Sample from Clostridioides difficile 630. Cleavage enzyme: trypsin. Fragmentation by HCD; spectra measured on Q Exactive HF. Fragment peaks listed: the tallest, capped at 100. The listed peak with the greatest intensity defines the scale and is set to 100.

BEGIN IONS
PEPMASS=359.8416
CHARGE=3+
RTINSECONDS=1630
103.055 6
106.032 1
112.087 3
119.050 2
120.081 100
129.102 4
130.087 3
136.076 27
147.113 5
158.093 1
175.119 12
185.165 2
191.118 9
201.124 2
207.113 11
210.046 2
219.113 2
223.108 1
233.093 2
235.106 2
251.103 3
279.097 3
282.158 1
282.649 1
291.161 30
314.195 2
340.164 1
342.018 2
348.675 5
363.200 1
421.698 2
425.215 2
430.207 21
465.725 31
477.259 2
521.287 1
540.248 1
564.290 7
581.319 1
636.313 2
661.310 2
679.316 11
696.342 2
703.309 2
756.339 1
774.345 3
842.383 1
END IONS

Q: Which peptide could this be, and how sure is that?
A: FAYDSYRR
Reliability: 99%
Other possibilities: none close

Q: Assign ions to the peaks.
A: 175.12 y_1 | 581.32 y_4 | 291.16 y_4^2+ | 696.34 y_5 | 348.68 y_5^2+ | 430.21 y_6^2+ | 465.73 y_7^2+ | 219.11 b_2 | 158.09 y_1-NH3 | 314.20 y_2-NH3 | 477.26 y_3-NH3 | 564.29 y_4-NH3 | 282.16 y_4-H2O^2+ | 282.65 y_4-NH3^2+ | 679.32 y_5-NH3 | 340.16 y_5-NH3^2+ | 842.38 y_6-NH3 | 421.70 y_6-NH3^2+ | 191.12 a_2 | 207.11 internal AY-CO | 223.11 internal SY-CO | 233.09 internal SY-H2O | 235.11 internal AY | 251.10 internal SY | 279.10 internal YD | 112.09 Imm-R-NH3 | 120.08 Imm-F | 136.08 Imm-Y

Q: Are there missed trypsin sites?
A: 1, located after R7.

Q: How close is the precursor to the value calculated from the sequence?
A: Expected m/z 359.8419; deviation -0.9 ppm.

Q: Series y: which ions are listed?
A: y1, y4, y5, y6 and y7.

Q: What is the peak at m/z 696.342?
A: m/z 696.342 is y_5: the last 5 residues (DSYRR), charge 1+.